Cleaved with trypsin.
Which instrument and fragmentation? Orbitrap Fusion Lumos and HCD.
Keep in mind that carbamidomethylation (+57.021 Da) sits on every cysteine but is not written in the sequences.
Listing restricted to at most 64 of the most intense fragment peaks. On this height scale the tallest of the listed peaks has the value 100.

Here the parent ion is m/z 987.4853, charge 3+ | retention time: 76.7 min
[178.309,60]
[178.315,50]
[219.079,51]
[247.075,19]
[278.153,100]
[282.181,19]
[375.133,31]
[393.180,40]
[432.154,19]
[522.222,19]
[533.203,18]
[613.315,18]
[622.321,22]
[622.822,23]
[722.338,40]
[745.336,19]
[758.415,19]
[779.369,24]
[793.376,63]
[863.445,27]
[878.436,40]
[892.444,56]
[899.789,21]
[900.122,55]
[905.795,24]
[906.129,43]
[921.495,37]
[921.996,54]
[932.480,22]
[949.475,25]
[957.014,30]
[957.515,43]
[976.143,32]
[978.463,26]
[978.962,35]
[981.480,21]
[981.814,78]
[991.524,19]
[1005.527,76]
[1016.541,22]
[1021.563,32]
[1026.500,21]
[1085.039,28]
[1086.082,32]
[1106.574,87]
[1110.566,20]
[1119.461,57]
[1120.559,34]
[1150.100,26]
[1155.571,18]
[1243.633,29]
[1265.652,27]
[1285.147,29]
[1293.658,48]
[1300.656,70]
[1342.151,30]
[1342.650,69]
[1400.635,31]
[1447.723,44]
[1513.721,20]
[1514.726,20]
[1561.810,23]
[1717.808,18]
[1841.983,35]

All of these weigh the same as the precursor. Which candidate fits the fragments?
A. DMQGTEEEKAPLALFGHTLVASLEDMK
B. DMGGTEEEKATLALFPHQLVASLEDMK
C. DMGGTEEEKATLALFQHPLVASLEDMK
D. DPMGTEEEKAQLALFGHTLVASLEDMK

Candidate A.

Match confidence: 99%
Peak labels:
ion	m/z
y2	278.153
y3	393.180
y4	522.222
y6	722.338
y7	793.376
y8	892.444
y9	1005.527
y10	1106.574
y11	1243.633
y11++	622.321
y12	1300.656
y13	1447.723
y17	1841.983
y17++	921.495
y18++	957.014
y21++	1150.100
y24++	1293.658
b2	247.075
b3	375.133
b4	432.154
b5	533.203
b10	1119.461
b13	1400.635
b14	1513.721
b16	1717.808
b18++	978.463
b25++	1342.151
y11-H2O++	613.315
y24-NH3++	1285.147
b19-NH3++	1026.500
a2	219.079
p-H2O+++	981.480
p-NH3+++	981.814
internal-APL	282.181
y11++ M+1	622.822
y17++ M+1	921.996
y18++ M+1	957.515
b18++ M+1	978.962
b25++ M+1	1342.650
b14 M+1	1514.726